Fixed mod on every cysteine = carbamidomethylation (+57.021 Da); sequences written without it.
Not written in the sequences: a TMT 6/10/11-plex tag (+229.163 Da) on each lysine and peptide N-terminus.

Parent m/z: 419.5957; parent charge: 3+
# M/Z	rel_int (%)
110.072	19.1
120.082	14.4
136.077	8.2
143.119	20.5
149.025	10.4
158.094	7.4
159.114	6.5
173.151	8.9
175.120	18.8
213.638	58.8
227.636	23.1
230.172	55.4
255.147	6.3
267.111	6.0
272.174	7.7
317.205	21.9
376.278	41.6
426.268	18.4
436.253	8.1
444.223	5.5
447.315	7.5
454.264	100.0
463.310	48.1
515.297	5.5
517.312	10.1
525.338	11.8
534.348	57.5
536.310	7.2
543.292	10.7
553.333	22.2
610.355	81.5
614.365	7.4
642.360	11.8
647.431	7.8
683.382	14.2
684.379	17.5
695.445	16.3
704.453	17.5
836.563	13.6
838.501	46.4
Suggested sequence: SHVGIASK (99%)
Formula: C50[13C]8H99N13[15N]2O15 | Calculated monoisotopic mass: 1255.7654 Da | Explained intensity: 61% | Backbone bonds with an ion: 7 of 7 | Source protein: Aspartokinase (lysC, Q0KCA5) | Taxon: Cupriavidus necator | Order not shown by the fragments: none
Assignments: b2 (454.264); b4 (610.355); y3 (534.348); tag ion (230.172); y2 (463.310); y1 (376.278); b2++ (227.636); b3 (553.333); b1 (317.205); H immonium (110.072); a2 (426.268); y5 (704.453); a3 (525.338); b2-H2O (436.253); y4 (647.431)

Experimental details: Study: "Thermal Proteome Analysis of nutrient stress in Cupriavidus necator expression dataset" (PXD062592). Origin (species): Cupriavidus necator H16. Recorded for this sample: strain: H16; material: cells. The protease here was trypsin. Measured on Q Exactive. Fragment m/z values are singly charged equivalents where a charge could be assigned, and as recorded otherwise.